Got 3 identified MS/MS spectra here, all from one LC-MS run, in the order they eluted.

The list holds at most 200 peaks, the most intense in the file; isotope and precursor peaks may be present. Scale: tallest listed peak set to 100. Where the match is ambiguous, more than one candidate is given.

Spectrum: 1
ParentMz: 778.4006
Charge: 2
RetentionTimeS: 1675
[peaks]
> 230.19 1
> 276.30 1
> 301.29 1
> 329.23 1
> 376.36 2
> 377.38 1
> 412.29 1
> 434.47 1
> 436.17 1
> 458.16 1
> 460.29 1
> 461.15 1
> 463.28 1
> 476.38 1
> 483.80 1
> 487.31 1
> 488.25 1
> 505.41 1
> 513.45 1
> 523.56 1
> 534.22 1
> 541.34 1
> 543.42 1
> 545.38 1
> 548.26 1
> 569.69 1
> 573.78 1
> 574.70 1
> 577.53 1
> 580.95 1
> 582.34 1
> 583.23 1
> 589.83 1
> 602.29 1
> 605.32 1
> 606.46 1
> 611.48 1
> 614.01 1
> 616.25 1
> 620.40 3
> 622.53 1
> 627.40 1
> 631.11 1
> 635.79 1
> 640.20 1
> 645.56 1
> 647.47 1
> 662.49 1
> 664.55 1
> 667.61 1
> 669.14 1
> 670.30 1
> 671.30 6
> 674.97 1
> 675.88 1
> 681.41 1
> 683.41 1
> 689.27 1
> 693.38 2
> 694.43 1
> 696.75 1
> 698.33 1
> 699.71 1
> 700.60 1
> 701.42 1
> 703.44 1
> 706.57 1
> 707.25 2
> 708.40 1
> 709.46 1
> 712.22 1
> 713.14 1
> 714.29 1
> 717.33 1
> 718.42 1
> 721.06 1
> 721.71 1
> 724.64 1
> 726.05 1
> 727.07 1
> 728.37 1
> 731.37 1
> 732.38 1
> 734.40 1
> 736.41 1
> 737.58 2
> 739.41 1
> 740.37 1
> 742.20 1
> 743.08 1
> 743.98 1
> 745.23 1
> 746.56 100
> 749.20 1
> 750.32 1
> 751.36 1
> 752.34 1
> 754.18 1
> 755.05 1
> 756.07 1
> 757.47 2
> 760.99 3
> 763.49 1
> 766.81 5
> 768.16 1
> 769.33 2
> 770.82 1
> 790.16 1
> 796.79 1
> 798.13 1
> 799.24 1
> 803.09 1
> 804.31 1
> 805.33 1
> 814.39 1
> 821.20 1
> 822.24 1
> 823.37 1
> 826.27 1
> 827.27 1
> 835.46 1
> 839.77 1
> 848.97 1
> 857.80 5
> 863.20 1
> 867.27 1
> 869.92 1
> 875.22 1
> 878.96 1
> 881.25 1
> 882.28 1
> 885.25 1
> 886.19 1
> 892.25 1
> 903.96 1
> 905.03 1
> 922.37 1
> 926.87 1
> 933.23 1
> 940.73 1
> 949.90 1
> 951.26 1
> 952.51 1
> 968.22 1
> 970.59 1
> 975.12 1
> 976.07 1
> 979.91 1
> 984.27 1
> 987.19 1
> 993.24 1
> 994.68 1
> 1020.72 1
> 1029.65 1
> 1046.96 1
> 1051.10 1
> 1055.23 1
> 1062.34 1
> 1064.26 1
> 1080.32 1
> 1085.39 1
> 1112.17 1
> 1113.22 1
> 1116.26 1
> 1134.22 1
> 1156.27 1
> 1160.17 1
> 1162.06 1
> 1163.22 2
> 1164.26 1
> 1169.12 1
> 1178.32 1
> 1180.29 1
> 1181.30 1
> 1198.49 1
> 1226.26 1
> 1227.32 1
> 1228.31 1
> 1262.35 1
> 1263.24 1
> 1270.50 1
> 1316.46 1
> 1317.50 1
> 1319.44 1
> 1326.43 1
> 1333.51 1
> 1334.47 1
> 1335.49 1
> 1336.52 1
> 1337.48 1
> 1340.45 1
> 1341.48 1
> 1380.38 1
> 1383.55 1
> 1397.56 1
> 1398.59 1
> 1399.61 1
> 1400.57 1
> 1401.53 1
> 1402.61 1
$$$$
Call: (tmt)-VM(ox)EEESTEK(tmt)
Estimated confidence: 90%
Chemical formula: C59[13C]8H112N12[15N]2O25S
Ion assignments:
1163.22	b8-17
1164.26	b8-17 13C

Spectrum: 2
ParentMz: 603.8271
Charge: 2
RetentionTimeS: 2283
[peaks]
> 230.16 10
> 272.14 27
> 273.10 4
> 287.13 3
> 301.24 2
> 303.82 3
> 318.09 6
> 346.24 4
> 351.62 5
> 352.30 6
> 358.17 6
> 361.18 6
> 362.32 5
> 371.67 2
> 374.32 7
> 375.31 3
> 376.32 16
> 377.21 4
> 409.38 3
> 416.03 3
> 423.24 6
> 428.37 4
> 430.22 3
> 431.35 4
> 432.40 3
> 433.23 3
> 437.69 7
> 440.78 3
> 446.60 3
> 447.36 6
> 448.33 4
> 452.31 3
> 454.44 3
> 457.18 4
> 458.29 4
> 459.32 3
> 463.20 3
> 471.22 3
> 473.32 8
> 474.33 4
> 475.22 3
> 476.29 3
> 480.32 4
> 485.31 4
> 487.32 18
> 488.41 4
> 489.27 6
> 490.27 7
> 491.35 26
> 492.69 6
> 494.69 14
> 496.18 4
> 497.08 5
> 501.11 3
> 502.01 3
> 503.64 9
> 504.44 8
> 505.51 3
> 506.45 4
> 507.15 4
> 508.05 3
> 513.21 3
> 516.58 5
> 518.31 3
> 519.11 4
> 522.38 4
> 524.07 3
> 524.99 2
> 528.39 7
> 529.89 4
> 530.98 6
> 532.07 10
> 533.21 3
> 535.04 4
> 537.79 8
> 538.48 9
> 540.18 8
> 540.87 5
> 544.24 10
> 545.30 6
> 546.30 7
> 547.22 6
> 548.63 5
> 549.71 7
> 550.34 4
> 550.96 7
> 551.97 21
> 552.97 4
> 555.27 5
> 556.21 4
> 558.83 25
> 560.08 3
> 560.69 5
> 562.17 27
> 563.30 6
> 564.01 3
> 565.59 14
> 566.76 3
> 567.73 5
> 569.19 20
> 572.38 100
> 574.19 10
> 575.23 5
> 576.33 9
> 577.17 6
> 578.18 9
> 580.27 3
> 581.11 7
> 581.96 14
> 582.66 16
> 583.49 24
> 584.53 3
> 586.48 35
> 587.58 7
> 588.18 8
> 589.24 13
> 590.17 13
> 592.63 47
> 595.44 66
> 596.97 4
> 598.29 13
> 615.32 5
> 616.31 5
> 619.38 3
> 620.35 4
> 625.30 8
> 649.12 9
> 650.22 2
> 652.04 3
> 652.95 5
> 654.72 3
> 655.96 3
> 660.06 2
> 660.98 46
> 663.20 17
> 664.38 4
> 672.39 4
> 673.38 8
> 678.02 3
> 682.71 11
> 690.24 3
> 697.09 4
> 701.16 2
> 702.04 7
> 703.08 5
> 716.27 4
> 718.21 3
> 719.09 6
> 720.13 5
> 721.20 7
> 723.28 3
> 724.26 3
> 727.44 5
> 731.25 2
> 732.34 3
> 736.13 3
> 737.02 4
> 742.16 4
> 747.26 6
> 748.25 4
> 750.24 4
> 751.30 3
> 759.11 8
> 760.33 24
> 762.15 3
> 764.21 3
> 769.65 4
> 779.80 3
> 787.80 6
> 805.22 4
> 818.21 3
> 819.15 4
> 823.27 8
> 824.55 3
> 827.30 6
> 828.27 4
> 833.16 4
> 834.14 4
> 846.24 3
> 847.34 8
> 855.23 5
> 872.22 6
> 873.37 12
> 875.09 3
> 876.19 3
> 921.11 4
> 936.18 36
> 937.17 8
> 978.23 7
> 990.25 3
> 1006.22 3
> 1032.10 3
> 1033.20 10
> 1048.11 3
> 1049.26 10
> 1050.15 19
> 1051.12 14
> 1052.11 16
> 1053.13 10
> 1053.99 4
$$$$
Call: (tmt)-GSLGAGSLC(cam)R
Estimated confidence: 90%
Chemical formula: C46[13C]4H88N15[15N]O16S
Ion assignments:
374.32	b2
487.32	b3
488.41	b3 13C
544.24	b4
574.19	y5-18
592.63	y5
663.20	y6
664.38	y6 13C
672.39	b6

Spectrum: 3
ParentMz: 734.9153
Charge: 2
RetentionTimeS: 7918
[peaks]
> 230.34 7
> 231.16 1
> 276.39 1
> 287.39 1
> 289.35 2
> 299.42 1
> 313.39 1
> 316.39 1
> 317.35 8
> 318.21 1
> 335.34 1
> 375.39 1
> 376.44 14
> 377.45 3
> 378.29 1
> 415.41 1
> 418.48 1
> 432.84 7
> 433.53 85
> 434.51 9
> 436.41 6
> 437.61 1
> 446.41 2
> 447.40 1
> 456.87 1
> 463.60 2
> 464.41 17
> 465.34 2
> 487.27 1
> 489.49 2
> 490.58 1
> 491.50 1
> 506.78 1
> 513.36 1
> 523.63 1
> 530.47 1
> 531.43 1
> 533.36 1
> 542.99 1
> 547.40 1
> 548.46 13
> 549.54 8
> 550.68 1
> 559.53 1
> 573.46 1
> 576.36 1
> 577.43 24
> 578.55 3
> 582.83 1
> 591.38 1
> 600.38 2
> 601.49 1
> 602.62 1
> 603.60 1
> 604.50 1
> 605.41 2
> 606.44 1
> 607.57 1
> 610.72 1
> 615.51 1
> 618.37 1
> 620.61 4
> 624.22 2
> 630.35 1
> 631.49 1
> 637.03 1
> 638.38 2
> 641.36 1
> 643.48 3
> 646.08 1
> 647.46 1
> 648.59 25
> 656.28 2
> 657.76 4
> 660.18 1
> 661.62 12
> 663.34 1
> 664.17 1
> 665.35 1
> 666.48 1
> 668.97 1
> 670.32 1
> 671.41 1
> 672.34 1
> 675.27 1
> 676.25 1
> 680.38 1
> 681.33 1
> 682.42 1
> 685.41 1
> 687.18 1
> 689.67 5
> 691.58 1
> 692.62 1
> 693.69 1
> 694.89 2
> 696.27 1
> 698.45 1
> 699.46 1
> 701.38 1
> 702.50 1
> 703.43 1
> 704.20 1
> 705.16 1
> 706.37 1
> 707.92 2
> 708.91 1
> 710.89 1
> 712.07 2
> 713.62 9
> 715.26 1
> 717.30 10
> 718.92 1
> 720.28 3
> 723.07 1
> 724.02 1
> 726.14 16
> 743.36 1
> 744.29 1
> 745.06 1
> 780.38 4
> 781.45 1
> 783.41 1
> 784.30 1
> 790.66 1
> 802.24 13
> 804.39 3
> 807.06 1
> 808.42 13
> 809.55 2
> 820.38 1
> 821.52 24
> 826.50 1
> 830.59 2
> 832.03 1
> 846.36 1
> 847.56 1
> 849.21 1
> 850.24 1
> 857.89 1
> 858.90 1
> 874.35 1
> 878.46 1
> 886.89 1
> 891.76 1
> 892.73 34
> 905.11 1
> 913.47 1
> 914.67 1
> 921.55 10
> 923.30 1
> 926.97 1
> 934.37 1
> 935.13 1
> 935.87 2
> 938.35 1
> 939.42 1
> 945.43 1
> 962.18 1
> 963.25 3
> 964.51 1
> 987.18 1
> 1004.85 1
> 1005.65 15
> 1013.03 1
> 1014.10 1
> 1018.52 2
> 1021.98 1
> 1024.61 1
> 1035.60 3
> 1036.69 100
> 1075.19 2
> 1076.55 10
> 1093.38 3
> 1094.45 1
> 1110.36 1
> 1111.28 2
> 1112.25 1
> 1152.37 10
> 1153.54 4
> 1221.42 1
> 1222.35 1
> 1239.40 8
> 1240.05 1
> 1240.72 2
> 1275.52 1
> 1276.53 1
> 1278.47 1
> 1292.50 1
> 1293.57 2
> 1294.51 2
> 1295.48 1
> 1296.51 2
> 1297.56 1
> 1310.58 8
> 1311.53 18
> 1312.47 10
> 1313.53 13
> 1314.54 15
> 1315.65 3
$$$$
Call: (tmt)-SFLAC(cam)LDGK(tmt)
Estimated confidence: 99%
Chemical formula: C60[13C]8H111N13[15N]2O18S
Ion assignments:
289.35	a1
317.35	b1
376.44	y1
377.45	y1 13C
433.53	y2
434.51	y2 13C
436.41	a2
446.41	b2-18
447.40	b2-18 13C
464.41	b2
465.34	b2 13C
548.46	y3
577.43	b3
578.55	b3 13C
620.61	a4
643.48	y4-18
648.59	b4
661.62	y4
726.14	parent-18^2
808.42	b5
809.55	b5 13C
821.52	y5
892.73	y6
921.55	b6
1005.65	y7
1018.52	b7-18
1036.69	b7

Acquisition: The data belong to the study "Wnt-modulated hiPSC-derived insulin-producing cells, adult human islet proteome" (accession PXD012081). Sample from Homo sapiens. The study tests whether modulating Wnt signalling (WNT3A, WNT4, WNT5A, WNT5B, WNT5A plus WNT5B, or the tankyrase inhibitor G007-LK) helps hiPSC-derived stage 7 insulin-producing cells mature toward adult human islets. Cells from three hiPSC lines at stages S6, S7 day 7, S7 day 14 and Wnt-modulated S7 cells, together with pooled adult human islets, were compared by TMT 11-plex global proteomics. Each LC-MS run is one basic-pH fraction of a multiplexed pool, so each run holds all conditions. Sample conditions: run type: fraction series; material: hiPSC-derived pancreatic endocrine cells and adult pancreatic islets (mixed in TMT pool); extract: basic pH reversed-phase peptide fraction. Enzyme: trypsin. Measured on Orbitrap Fusion (CID). MS2 resolution: low (0.5 m/z tolerance).